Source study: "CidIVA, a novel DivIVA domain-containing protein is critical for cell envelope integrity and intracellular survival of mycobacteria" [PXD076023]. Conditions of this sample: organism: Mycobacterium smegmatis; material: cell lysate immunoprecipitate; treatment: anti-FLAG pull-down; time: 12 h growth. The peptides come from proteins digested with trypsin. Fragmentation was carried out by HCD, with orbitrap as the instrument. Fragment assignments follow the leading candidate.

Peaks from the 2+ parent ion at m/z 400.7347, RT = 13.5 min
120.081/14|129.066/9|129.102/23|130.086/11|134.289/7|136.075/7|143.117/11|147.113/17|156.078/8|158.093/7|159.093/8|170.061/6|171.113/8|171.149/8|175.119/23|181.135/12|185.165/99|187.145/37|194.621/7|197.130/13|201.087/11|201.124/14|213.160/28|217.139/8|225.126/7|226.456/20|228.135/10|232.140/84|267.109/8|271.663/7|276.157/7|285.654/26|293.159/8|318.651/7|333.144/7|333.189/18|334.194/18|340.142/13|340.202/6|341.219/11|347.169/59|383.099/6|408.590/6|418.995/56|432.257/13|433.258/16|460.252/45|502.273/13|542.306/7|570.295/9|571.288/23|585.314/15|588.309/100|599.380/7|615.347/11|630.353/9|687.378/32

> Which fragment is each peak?
175.119 y1; 232.140 y2; 347.169 y3; 460.252 y4; 588.309 y5; 687.378 y6; 213.160 b2; 341.219 b3; 158.093 y1-NH3; 571.288 y5-NH3; 185.165 a2; 228.135 VQ internal

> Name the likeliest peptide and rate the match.
- IVQIN[+0.9840]GR (confidence 99%)

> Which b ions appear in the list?
b2 and b3.

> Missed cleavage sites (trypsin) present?
No site was missed.

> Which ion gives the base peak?
m/z 588.309 = y5; the last 5 residues (QINGR), charge 1+.